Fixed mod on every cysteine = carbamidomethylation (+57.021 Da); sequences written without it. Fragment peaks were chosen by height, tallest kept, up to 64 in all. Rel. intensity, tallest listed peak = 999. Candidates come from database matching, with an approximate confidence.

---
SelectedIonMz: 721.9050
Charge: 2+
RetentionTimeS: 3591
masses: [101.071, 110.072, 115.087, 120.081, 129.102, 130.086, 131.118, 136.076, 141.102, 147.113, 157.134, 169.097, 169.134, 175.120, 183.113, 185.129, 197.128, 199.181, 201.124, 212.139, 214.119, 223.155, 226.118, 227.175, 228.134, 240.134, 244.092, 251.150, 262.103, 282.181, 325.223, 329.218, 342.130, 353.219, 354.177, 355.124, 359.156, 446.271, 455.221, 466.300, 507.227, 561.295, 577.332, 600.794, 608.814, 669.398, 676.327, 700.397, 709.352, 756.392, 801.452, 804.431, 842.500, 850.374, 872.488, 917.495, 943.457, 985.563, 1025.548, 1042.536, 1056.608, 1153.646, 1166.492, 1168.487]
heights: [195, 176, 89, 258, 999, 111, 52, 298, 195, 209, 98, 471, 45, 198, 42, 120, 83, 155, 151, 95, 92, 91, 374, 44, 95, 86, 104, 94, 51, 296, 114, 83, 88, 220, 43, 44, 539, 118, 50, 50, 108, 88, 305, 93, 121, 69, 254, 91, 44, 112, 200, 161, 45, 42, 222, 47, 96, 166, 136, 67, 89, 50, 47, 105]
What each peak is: 175.12 is y1 +R, 446.27 is y4 +LAS, 561.30 is y5 +D, 676.33 is y6 +N[Deamidated], 804.43 is y7 +K, 917.50 is y8 +I, 608.81 is y11++ +NNA, 227.18 is b2 +LI, 199.18 is a2
Sequence: LINNAIKN[Deamidated]DLASR, high, 85% or another sequence or form, very low, 15%
Modified residues: deamidation on N8
Molecular formula: C61H107N19O21
Intensity explained: 13%
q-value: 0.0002
Order taken from the database: N3-A5, L10-S12

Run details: Source organism: Mus musculus. Recorded for this sample: genotype: wild type. Proteins were subjected to digestion with trypsin. Mass spectrometer Q Exactive Plus, fragmentation HCD.